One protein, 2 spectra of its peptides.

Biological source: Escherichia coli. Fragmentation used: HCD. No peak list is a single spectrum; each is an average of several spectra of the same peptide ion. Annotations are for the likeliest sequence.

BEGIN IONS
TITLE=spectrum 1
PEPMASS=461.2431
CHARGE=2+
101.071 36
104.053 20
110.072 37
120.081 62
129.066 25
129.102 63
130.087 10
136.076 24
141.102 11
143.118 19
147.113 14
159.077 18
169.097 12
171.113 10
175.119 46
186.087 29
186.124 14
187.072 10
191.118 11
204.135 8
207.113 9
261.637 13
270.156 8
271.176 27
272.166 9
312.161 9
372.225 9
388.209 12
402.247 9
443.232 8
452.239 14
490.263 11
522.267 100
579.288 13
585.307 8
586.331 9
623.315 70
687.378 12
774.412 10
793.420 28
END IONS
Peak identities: a2 101.07, b2 129.07, imm Y 136.08, int. GL-CO 143.12, int. GL 171.11, y1 175.12, b3 186.09, y4++ 261.64, y5++ 312.16, y7-H2O++ 388.21, parent-H2O++ 452.24, y4 522.27, y5 623.32, y7 793.42
Top candidate: GAGLTPYSR
Assignment confidence: confident, 99%

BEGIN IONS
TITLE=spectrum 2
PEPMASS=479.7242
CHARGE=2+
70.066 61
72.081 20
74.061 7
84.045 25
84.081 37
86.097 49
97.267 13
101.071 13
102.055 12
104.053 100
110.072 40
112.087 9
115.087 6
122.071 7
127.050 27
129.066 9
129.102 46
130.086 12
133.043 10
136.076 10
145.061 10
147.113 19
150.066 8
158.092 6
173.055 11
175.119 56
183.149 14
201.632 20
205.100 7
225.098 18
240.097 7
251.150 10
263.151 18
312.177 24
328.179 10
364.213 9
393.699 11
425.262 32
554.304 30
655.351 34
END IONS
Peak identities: imm T 74.06, imm E-H2O 84.05, imm L/I 86.10, imm E 102.06, imm M 104.05, imm H 110.07, imm R-NH3 112.09, a2 145.06, y1-NH3 158.09, b2 173.06, y1 175.12, int. LH 251.15, y2 312.18, y5++ 328.18, y6++ 393.70, y3 425.26, y4 554.30, y5 655.35
Top candidate: GDMTELHR
Assignment confidence: confident, 99%

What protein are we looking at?
Protein nucleotidyltransferase SelO (selO, P77649).

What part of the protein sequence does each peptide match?
GAGLTPYSR (108-116), GDMTELHR (438-445).

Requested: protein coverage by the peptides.
17 out of 478 residues (4%).